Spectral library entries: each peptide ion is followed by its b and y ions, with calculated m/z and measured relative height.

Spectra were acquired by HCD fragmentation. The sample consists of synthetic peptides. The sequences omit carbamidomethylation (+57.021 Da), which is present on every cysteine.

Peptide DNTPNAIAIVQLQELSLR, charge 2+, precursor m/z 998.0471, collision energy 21
[
• 175.119 — 9 y1;
• 230.077 — 6 b2;
• 288.203 — 8 y2;
• 331.125 — 9 b3;
• 375.235 — 28 y3;
• 488.319 — 11 y4;
• 542.221 — 2 b5;
• 613.258 — 21 b6;
• 617.362 — 15 y5;
• 726.342 — 40 b7;
• 745.420 — 23 y6;
• 797.379 — 21 b8;
• 832.988 — 100 y15²⁺;
• 858.504 — 21 y7;
• 883.512 — 17 y16²⁺;
• 910.463 — 25 b9;
• 986.563 — 49 y8;
• 1009.531 — 19 b10;
• 1085.631 — 58 y9;
• 1137.590 — 6 b11;
• 1198.715 — 40 y10;
• 1250.674 — 8 b12;
• 1269.753 — 91 y11;
• 1378.733 — 4 b13;
• 1382.837 — 25 y12;
• 1453.874 — 4 y13;
• 1507.775 — 4 b14;
• 1567.917 — 2 y14;
• 1620.859 — 6 b15;
• 1664.969 — 8 y15
]

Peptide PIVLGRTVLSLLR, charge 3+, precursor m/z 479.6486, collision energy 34
[
• 175.119 — 7 y1;
• 211.144 — 14 b2;
• 310.213 — 3 b3;
• 488.319 — 2 y4;
• 507.825 — 9 y9²⁺;
• 564.367 — 25 y10²⁺;
• 601.403 — 3 y5;
• 613.901 — 100 y11²⁺;
• 670.443 — 40 y12²⁺;
• 801.519 — 2 y7
]

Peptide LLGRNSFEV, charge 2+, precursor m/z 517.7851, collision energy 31
[
• 118.086 — 30 y1;
• 227.175 — 15 b2;
• 247.129 — 4 y2;
• 321.190 — 2 b6²⁺;
• 394.724 — 2 b7²⁺;
• 440.298 — 4 b4;
• 459.246 — 4 b8²⁺;
• 554.341 — 5 b5;
• 641.373 — 24 b6;
• 751.373 — 2 y6;
• 788.441 — 60 b7;
• 808.395 — 100 y7;
• 917.484 — 59 b8;
• 921.479 — 33 y8
]

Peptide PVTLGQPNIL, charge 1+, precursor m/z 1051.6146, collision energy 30
[
• 197.128 — 28 b2;
• 298.176 — 84 b3;
• 411.260 — 30 b4;
• 456.282 — 100 y4;
• 468.282 — 24 b5;
• 596.340 — 97 b6;
• 807.436 — 19 b8;
• 920.520 — 18 b9
]

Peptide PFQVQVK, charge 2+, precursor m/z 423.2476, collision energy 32
[
• 147.113 — 43 y1;
• 245.128 — 36 b2;
• 246.181 — 32 y2;
• 373.187 — 51 b3;
• 374.240 — 32 y3;
• 374.721 — 2 y6²⁺;
• 472.255 — 19 b4;
• 473.308 — 47 y4;
• 600.314 — 10 b5;
• 601.367 — 60 y5;
• 699.382 — 2 b6;
• 748.435 — 100 y6
]

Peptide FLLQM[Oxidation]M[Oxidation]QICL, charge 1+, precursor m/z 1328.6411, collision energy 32
[
• 261.160 — 74 b2;
• 292.133 — 43 y2;
• 374.244 — 32 b3;
• 405.217 — 17 y3;
• 502.302 — 48 b4;
• 533.275 — 19 y4;
• 649.338 — 80 b5;
• 680.311 — 22 y5;
• 796.373 — 67 b6;
• 827.346 — 24 y6;
• 924.432 — 100 b7;
• 955.405 — 6 y7;
• 1037.516 — 33 b8;
• 1197.547 — 5 b9
]

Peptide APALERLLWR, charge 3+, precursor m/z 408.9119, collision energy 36
[
• 169.097 — 11 b2;
• 175.119 — 20 y1;
• 361.198 — 7 y2;
• 372.237 — 10 y5²⁺;
• 436.759 — 5 y6²⁺;
• 474.282 — 8 y3;
• 493.301 — 28 y7²⁺;
• 528.819 — 100 y8²⁺;
• 577.346 — 16 y9²⁺;
• 587.366 — 11 y4
]

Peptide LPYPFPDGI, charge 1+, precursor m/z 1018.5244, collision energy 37
[
• 132.102 — 2 y1;
• 189.123 — 3 y2;
• 211.144 — 30 b2;
• 304.150 — 11 y3;
• 374.207 — 11 b3;
• 401.203 — 100 y4;
• 471.260 — 11 b4;
• 548.271 — 19 y5;
• 618.329 — 2 b5;
• 645.324 — 9 y6;
• 808.388 — 3 y7;
• 905.440 — 1 y8
]

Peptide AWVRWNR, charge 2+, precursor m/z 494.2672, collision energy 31
[
• 175.119 — 69 y1;
• 258.124 — 100 b2;
• 289.162 — 10 y2;
• 316.175 — 7 y4²⁺;
• 357.192 — 16 b3;
• 365.709 — 16 y5²⁺;
• 458.749 — 13 y6²⁺;
• 475.241 — 43 y3;
• 513.293 — 20 b4;
• 699.373 — 6 b5;
• 730.411 — 3 y5;
• 813.415 — 40 b6
]

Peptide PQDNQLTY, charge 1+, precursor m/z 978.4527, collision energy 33
[
• 226.119 — 57 b2;
• 283.129 — 4 y2;
• 341.146 — 61 b3;
• 455.188 — 77 b4;
• 583.247 — 100 b5;
• 696.331 — 36 b6;
• 797.379 — 10 b7
]

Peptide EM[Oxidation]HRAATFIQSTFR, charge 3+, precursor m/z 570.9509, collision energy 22
[
• 319.666 — 8 y5²⁺;
• 376.208 — 17 y6²⁺;
• 407.187 — 17 b7²⁺;
• 423.235 — 8 y3;
• 480.721 — 42 b8²⁺;
• 510.267 — 67 y4;
• 537.263 — 50 b9²⁺;
• 601.293 — 33 b10²⁺;
• 638.326 — 100 y5;
• 717.884 — 25 y12²⁺;
• 751.410 — 33 y6;
• 898.478 — 17 y7;
• 960.436 — 17 b8
]

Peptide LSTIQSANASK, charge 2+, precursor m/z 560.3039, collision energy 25
[
• 147.113 — 3 y1;
• 201.123 — 23 b2;
• 234.145 — 7 y2;
• 302.171 — 14 b3;
• 305.182 — 4 y3;
• 353.180 — 9 y7²⁺;
• 409.722 — 9 y8²⁺;
• 415.255 — 9 b4;
• 419.225 — 7 y4;
• 460.246 — 19 y9²⁺;
• 490.262 — 12 y5;
• 503.762 — 7 y10²⁺;
• 543.314 — 5 b5;
• 577.294 — 53 y6;
• 630.346 — 1 b6;
• 705.353 — 100 y7;
• 818.437 — 31 y8;
• 886.463 — 1 b9;
• 919.484 — 39 y9;
• 1006.516 — 22 y10
]

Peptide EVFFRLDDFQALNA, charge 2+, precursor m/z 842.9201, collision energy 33
[
• 204.098 — 100 y2;
• 229.118 — 68 b2;
• 317.182 — 23 y3;
• 376.187 — 12 b3;
• 388.219 — 10 y4;
• 649.314 — 29 b10²⁺;
• 679.356 — 23 b5;
• 684.833 — 39 b11²⁺;
• 792.440 — 14 b6;
• 907.467 — 34 b7;
• 1022.494 — 96 b8;
• 1169.563 — 66 b9;
• 1297.621 — 59 b10;
• 1368.658 — 85 b11;
• 1481.742 — 26 b12
]

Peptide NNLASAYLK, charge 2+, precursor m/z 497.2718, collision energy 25
[
• 147.113 — 10 y1;
• 229.093 — 61 b2;
• 260.197 — 9 y2;
• 342.177 — 33 b3;
• 383.229 — 2 y7²⁺;
• 413.214 — 3 b4;
• 423.260 — 7 y3;
• 440.250 — 3 y8²⁺;
• 494.297 — 9 y4;
• 581.329 — 53 y5;
• 652.366 — 100 y6;
• 765.451 — 59 y7;
• 879.493 — 6 y8
]